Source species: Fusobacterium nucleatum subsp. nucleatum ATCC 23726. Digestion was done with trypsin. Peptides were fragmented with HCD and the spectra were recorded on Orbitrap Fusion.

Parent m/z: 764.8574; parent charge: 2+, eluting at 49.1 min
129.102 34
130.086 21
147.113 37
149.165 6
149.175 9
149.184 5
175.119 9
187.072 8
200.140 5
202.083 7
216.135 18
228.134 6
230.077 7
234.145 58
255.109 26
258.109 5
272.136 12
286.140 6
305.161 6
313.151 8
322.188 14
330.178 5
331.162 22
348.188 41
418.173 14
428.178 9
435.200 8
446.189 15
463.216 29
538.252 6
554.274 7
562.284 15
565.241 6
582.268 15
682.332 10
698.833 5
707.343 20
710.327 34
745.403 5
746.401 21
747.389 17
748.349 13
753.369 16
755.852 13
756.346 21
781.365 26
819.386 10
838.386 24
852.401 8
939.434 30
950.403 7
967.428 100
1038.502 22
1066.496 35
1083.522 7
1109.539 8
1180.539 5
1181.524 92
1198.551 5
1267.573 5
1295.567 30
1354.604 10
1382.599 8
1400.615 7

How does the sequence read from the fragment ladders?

The neutral mass calculated from the precursor m/z 764.8574 and charge 2+ is 1527.700 Da.

y series, read from the C-terminus, starting from water plus a proton (19.018):
y1 147.113: +128.095 = K
y2 234.145: +87.032 = S
y3 348.188: +114.043 = N
y4 463.216: +115.028 = D
y5 562.284: +99.068 = V
y ion 748.349: +186.065 = possibly W, or A + D, or E + G (order not shown)
y ion 819.386: +71.037 = A
From the last y ion to the intact peptide (MH+): 709.32 = a stretch that the mass alone does not identify

b series read N-terminus first; origin at a proton (1.007):
b2 272.136: +271.129 = possibly D + R (order not shown)
b3 435.200: +163.064 = Y
b4 582.268: +147.068 = F
b5 710.327: +128.059 = Q
b6 781.365: +71.038 = A
b7 838.386: +57.021 = G
b8 967.428: +129.042 = E
b9 1066.496: +99.068 = V
b10 1181.524: +115.028 = D
b11 1295.567: +114.043 = N
b12 1382.599: +87.032 = S
Delta mass, final b ion to full peptide (MH+ minus water): 128.10 = K

From these steps alone: {271.129}YFQAGEVDNSK.

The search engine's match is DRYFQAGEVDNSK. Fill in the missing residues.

DR accounts for the 271.129 gap (calc. 271.128).
Its calculated mass is 1527.695 Da, and the precursor gives 1527.700.

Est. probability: 0.99
Peak identities: 147.11 y1, 234.15 y2, 348.19 y3, 463.22 y4, 562.28 y5, 748.35 y7, 819.39 y8, 707.34 y12(2+), 272.14 b2, 435.20 b3, 582.27 b4, 710.33 b5, 781.37 b6, 838.39 b7, 967.43 b8, 1066.50 b9, 1181.52 b10, 1295.57 b11, 1382.60 b12, 129.10 y1-H2O, 130.09 y1-NH3, 216.14 y2-H2O, 330.18 y3-H2O, 331.16 y3-NH3, 446.19 y4-NH3, 698.83 y12-NH3(2+), 255.11 b2-NH3, 418.17 b3-NH3, 565.24 b4-NH3, 950.40 b8-NH3, 554.27 a4, 682.33 a5, 753.37 a6, 939.43 a8, 1038.50 a9, 1267.57 a11, 1354.60 a12, 755.85 precursor-H2O(2+), 756.35 precursor-NH3(2+), 187.07 int(GE), 202.08 int(NS), 230.08 int(DN), 258.11 int(AGE), 286.14 int(GEV)